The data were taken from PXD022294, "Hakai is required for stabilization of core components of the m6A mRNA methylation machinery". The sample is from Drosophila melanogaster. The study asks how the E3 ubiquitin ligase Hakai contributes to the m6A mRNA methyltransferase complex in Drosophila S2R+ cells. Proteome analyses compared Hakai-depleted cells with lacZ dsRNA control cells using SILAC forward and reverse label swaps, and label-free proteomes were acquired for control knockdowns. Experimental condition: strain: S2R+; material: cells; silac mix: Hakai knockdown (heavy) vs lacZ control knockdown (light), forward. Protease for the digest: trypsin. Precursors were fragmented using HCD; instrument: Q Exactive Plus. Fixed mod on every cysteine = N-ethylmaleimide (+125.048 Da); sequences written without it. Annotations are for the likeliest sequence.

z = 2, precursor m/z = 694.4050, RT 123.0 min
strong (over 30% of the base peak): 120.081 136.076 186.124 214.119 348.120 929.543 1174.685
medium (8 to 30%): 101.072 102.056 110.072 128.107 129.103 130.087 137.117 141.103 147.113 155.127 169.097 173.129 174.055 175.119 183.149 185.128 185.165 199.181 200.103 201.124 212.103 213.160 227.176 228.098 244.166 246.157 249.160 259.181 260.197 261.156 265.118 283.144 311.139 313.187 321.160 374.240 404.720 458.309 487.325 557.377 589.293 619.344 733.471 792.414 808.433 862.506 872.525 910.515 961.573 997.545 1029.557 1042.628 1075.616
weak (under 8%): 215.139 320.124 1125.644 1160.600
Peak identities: 147.113 is y1; 261.156 is y2; 374.240 is y3; 487.325 is y4; 862.506 is y7; 961.573 is y8; 1075.616 is y9; 1174.685 is y10; 214.119 is b2; 313.187 is b3; 129.103 is y1-H2O; 130.087 is y1-NH3; 997.545 is b9-NH3; 186.124 is a2; 102.056 is imm E; 120.081 is imm F
Ranked matches: {"NVVNVEFVLINK": "secure, 99%"}
Calculated mass: 1386.7871 Da
Precursor error: +6.0 ppm
Share of listed intensity explained: 40%
Cleavages seen: 8 of 11
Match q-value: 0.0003
Organism: Drosophila melanogaster
Measured neutral mass: 1386.795 Da
Order not shown by the fragments: N1-V2, E6-V8